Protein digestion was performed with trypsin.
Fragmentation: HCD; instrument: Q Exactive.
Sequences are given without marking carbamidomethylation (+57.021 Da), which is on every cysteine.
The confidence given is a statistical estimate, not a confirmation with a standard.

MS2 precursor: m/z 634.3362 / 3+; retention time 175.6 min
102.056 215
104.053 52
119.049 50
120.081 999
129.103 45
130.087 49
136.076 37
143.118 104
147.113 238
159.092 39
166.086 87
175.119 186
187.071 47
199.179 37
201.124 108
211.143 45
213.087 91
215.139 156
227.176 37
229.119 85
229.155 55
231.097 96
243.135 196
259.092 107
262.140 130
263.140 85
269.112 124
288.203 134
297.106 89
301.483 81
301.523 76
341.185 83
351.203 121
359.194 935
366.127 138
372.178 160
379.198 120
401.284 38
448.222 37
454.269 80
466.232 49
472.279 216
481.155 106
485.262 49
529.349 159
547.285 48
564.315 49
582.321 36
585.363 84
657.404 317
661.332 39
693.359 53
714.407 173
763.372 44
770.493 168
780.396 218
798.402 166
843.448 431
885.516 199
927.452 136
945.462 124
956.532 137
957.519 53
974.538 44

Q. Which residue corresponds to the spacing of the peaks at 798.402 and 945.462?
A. Gap 147.060: phenylalanine (F), residue mass 147.068.

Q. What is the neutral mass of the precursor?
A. Taking the proton mass 1.00728 off the m/z and then multiplying by 3 gives 1899.987 Da.

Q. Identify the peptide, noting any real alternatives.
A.
1. QPAVSVESFIEELLPDK: confident, 99%

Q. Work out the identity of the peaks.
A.
- immonium F, 120.081
- y3, 359.194
- y7, 843.448
- y1, 147.113
- b8-H2O, 780.396
- y4, 472.279
- immonium E, 102.056
- internal IE, 243.135
- y6, 714.407
- b8, 798.402
- internal IEE, 372.178
- internal IE-CO, 215.139
- y8, 956.532
- b9-H2O, 927.452
- y2, 262.140
- b9, 945.462
- b4-NH3, 379.198
- internal VE-CO, 201.124
- internal EE, 259.092
- internal EE-CO, 231.097
- internal PD, 213.087
- internal VE, 229.119
- y5, 585.363
- y3-H2O, 341.185
- y4-H2O, 454.269
- b7-H2O, 693.359
- internal IEEL, 485.262
- b6-H2O, 564.315
- b5-NH3, 466.232
- y1-NH3, 130.087
- y1-H2O, 129.103
- internal LP, 211.143
- internal LL-CO, 199.179
- internal LL, 227.176
- b6, 582.321

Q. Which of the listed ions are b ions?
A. b6, b8 and b9.